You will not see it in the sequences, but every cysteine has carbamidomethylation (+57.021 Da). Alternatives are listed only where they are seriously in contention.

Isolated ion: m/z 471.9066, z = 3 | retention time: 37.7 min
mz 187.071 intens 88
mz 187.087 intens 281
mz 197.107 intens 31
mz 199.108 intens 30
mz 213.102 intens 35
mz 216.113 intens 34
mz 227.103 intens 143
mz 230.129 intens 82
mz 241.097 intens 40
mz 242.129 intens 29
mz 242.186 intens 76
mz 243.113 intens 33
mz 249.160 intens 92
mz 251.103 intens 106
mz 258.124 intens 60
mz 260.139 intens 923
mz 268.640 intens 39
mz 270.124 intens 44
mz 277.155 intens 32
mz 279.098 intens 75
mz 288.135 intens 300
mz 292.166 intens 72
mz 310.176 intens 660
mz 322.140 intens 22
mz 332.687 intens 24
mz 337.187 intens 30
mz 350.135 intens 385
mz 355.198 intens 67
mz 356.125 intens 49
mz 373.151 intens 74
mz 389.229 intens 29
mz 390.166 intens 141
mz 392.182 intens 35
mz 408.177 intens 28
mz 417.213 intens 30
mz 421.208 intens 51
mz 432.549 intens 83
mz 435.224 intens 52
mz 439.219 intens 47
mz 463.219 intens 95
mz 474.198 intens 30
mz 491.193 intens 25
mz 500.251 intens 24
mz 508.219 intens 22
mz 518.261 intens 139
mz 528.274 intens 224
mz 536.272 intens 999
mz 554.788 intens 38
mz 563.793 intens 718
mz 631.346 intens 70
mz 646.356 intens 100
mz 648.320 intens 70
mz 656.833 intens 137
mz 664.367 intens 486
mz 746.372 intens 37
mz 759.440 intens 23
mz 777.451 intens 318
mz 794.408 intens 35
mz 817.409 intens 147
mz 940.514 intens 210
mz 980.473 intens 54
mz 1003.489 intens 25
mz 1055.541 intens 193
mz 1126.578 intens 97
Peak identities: 187.071 = internal-AD, 199.108 = internal-PE-CO, 227.103 = internal-PE, 230.129 = internal-WA-CO, 242.186 = internal-LK, 249.160 = internal-YL-CO, 251.103 = internal-DY-CO, 258.124 = internal-WA, 260.139 = a2, 268.640 = y4++, 270.124 = b2-H2O, 277.155 = internal-YL, 279.098 = internal-DY, 288.135 = b2, 292.166 = y2-H2O, 310.176 = y2, 332.687 = y5++, 337.187 = internal-KPE-H2O, 350.135 = internal-ADY, 355.198 = internal-KPE, 373.151 = internal-WAD, 389.229 = y6++, 390.166 = internal-PEY, 392.182 = internal-DYL, 421.208 = y3-H2O, 439.219 = y3, 463.219 = internal-ADYL, 474.198 = b4, 518.261 = y4-H2O, 528.274 = y8++, 536.272 = y4, 554.788 = y9-H2O++, 563.793 = y9++, 646.356 = y5-H2O, 648.320 = y10-NH3++, 656.833 = y10++, 664.367 = y5, 759.440 = y6-H2O, 777.451 = y6, 940.514 = y7, 1055.541 = y8, 1126.578 = y9
Plausible peptides:
1. TWADYLKPEYK [secure, 99%]
PTMs: none
Molecular formula: C68H96N14O19
Precursor error: +0.2 ppm
Bonds covered: 9 of 10
Observed mass: 1412.698 Da
Stretches of unproven order: Y10-K11

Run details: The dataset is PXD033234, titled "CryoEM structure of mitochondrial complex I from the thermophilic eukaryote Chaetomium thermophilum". The sample is from Thermochaetoides thermophila. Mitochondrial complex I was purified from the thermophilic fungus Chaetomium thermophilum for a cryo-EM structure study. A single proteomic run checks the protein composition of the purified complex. The sample: material: purified mitochondrial complex I. Proteins were digested with trypsin. Note that the data were acquired on Orbitrap Fusion Lumos with HCD fragmentation.